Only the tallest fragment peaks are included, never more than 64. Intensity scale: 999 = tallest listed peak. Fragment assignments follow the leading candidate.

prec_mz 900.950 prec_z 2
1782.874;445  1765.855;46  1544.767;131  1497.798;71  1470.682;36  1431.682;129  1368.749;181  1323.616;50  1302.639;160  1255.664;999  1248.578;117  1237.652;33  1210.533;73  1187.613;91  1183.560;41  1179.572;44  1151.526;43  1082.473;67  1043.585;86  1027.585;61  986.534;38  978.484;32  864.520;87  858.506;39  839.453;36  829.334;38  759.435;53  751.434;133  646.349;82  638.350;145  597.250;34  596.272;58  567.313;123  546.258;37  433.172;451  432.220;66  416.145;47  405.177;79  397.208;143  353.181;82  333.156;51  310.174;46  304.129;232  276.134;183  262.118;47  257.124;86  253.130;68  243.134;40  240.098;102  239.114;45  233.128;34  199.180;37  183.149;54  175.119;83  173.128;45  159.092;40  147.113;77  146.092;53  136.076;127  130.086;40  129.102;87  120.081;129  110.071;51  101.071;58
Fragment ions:
147.113  y1
310.174  y2
397.208  y3
567.313  y5
638.350  y6
751.434  y7
864.520  y8
1027.585  y9
1187.613  y10
1302.639  y11
1431.682  y12
1544.767  y13
257.124  b2
129.102  y1-H2O
130.086  y1-NH3
239.114  b2-H2O
240.098  b2-NH3
353.181  b3-NH3
596.272  b5-H2O
597.250  b5-NH3
101.071  a1
136.076  imm Y
Peptide matches:
1. QQLEDC(cam)YLLAGISYK, probability 0.90
PTMs: carbamidomethylation on C6 | Intensity explained: 31% | Backbone bonds with an ion: 12 of 14 | Measured neutral mass: 1799.885 Da | Stretches of unproven order: G11-I12

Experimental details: Organism of origin: Nicotiana benthamiana. Protein digestion was performed with trypsin. Where isotope peaks gave a fragment's charge, it was converted to its singly charged m/z.